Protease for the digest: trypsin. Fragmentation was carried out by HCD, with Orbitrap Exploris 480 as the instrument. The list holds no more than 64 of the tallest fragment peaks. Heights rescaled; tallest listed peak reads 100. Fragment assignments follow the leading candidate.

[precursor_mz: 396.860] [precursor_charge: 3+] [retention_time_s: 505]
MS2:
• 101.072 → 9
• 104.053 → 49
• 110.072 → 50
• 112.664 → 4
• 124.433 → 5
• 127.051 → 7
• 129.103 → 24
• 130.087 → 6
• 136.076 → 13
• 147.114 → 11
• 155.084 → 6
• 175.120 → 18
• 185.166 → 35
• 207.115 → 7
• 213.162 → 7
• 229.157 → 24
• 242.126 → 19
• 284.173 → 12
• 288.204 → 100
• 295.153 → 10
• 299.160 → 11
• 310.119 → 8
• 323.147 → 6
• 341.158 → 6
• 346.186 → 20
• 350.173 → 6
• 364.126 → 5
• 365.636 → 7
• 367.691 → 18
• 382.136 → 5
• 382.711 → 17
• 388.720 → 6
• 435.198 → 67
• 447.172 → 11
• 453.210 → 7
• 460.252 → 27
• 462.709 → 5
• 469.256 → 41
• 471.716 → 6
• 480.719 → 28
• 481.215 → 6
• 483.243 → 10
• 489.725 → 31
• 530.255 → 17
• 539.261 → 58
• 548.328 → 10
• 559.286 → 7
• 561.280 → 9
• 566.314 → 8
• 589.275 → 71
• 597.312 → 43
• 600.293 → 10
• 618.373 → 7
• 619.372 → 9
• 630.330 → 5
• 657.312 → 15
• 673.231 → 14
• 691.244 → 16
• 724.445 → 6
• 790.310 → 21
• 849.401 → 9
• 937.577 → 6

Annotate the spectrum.
147.11 [y1 +K], 284.17 [y2 +H], 469.26 [y5 +GGA], 600.29 [y6 +M], 657.31 [y7 +G], 435.20 [b3 +RYD], 589.28 [b5 +PG], 129.10 [y1-H2O], 130.09 [y1-NH3], 561.28 [a5], 323.15 [internal GGAH], 104.05 [Imm-M], 110.07 [Imm-H], 136.08 [Imm-Y]

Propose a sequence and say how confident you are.
RYDPGMGGAHK, probability 99%

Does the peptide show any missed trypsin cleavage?
1 found, after R1.